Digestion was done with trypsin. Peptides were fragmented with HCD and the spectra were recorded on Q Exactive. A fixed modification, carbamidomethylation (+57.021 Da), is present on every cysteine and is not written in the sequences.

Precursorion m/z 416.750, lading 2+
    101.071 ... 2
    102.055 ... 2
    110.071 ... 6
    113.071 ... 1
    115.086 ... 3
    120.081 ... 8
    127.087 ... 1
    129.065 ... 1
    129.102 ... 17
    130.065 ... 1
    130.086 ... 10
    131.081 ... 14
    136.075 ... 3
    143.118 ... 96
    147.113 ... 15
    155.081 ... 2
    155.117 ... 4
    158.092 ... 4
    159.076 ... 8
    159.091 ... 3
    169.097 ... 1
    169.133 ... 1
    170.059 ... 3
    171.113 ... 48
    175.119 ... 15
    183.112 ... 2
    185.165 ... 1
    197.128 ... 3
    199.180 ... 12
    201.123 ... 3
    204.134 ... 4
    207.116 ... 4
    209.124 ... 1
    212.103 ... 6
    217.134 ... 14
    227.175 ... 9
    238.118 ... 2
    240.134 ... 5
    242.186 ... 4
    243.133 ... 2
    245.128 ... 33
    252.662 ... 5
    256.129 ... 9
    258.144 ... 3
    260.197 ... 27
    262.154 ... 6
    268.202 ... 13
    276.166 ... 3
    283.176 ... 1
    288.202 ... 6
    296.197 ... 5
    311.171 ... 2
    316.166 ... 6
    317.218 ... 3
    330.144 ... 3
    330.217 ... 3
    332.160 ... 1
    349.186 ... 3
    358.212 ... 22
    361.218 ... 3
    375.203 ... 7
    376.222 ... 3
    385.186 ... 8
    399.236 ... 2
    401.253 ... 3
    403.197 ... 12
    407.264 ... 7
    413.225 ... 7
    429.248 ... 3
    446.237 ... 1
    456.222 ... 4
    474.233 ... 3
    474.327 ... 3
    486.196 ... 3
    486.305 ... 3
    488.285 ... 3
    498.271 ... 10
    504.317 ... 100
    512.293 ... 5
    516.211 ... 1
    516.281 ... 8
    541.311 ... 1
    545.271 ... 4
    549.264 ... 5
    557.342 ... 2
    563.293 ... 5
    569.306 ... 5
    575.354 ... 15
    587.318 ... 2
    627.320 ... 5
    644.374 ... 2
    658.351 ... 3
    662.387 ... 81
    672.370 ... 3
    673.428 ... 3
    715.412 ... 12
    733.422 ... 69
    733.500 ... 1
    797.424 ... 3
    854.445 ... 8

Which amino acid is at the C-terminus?
Lysine, symbol K.

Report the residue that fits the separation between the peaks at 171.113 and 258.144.
gap=87.031; residue=serine (S); residue mass=87.032

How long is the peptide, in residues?
Residue count: 8.

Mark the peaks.
120.081	immonium F
129.102	y1-H2O
130.086	y1-NH3
131.081	int. AS-CO
143.118	a2
147.113	y1
159.076	int. AS
169.097	int. AP
171.113	b2
217.134	int. PF-CO
238.118	int. SAP-H2O
240.134	b3-H2O
242.186	y2-H2O
245.128	int. PF
252.662	y4++
256.129	int. SAP
258.144	b3
260.197	y2
311.171	b4-H2O
316.166	int. APF
358.212	y7-H2O++
403.197	int. SAPF
407.264	y3
429.248	int. APFL
486.305	y4-H2O
504.317	y4
575.354	y5
644.374	y6-H2O
662.387	y6
715.412	y7-H2O
733.422	y7

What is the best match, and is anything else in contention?
VASAPFLK (confidence 0.99)

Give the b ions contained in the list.
b2 and b3.